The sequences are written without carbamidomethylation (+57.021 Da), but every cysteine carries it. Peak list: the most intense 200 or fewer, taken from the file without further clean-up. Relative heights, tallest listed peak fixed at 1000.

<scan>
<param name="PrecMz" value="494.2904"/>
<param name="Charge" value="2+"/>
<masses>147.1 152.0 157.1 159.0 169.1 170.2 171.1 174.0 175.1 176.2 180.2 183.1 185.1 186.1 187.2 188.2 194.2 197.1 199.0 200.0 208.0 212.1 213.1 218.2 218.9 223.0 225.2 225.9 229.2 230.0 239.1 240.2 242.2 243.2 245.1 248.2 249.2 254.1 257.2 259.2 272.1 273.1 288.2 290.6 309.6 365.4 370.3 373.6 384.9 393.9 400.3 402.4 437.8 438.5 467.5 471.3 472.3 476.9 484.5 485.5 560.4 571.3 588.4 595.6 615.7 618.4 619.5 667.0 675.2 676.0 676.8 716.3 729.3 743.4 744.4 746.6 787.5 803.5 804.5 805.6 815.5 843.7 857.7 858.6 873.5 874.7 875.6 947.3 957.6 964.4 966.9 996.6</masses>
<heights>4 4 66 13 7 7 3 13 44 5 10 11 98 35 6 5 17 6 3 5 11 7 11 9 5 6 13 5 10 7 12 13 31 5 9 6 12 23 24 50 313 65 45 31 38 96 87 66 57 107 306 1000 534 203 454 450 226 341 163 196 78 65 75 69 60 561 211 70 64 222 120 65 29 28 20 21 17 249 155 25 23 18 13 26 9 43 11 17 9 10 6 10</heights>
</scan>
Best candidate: LAGQFAKPR
Estimated confidence: 0.99
PTMs: none | Error: +0.1 ppm | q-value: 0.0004 | Residues the ladder does not order: none
Assigned peaks:
mz,ion
175.1,y1
185.1,b2
242.2,b3
254.1,y2-H2O
272.1,y2
309.6,y5 2+
370.3,b4
400.3,y3
402.4,y7 2+
437.8,y8 2+
471.3,y4
485.5,precursor-H2O 2+
560.4,a6
571.3,b6-NH3
588.4,b6
618.4,y5
619.5,y5 isotope
716.3,b7
746.6,y6
803.5,y7
804.5,y7 isotope

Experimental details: Origin (species): Populus tremula x Populus alba. The proteins had been digested by trypsin. The mass spectrometer used for acquisition was LTQ Orbitrap Velos. Expect fragment mass errors of up to 0.5 m/z.